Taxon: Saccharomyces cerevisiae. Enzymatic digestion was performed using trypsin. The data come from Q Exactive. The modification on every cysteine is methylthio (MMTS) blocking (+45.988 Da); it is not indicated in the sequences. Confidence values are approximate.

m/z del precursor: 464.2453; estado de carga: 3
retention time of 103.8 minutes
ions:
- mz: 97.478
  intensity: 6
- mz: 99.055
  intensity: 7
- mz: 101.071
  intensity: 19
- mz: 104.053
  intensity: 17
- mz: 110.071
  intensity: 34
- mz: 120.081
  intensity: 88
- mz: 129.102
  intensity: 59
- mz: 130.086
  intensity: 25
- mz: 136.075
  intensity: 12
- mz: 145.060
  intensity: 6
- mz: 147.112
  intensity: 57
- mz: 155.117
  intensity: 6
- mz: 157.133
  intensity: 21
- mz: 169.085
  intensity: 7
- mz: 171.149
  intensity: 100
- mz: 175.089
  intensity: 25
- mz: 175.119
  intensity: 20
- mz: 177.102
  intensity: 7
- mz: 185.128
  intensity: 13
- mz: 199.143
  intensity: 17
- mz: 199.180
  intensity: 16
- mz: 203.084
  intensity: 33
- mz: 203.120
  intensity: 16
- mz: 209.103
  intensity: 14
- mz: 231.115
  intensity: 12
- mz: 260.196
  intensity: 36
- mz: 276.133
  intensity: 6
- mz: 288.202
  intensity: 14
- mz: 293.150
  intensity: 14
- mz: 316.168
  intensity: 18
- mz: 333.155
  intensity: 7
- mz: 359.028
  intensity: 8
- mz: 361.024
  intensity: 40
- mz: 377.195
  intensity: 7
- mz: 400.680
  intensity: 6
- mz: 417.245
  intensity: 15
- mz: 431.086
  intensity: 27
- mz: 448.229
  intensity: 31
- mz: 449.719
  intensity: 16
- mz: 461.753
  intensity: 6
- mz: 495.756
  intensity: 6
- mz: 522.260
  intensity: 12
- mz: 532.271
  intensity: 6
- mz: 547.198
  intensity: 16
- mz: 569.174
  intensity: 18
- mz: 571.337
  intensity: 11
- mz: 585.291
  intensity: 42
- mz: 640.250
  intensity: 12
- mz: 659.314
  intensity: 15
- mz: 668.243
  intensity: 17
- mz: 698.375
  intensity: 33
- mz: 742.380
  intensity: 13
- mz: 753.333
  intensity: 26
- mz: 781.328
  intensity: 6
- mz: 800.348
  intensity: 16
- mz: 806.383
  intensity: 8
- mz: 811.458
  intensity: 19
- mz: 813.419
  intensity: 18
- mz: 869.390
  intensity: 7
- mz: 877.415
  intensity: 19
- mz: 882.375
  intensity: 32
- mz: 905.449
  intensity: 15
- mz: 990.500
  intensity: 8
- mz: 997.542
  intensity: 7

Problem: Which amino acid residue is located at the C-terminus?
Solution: Lysine (K)

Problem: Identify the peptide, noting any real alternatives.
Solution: VVMALAFHM[+15.9949]DIK, 99%

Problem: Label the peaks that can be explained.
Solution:
- immonium M, 104.053
- immonium H, 110.071
- immonium F, 120.081
- y1-H2O, 129.102
- y1-NH3, 130.086
- y1, 147.112
- a2, 171.149
- b2, 199.143
- y2, 260.196
- int. MAL, 316.168
- y8²⁺, 495.756
- y4, 522.260
- int. FHM[+15.9949]D, 547.198
- y5, 659.314
- y6-CH4SO, 742.380
- y6, 806.383
- y7-CH4SO, 813.419
- y7, 877.415
- y8, 990.500
- y9-CH4SO, 997.542

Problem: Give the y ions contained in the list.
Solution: y1, y2, y4, y5, y6, y7 and y8.

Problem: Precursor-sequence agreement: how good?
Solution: The error is -0.6 ppm, given a calculated m/z of 464.2456.

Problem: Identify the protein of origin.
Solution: ATP-dependent RNA helicase eIF4A (TIF1, P10081), residues 109 to 120.

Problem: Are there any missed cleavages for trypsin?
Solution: The peptide contains none.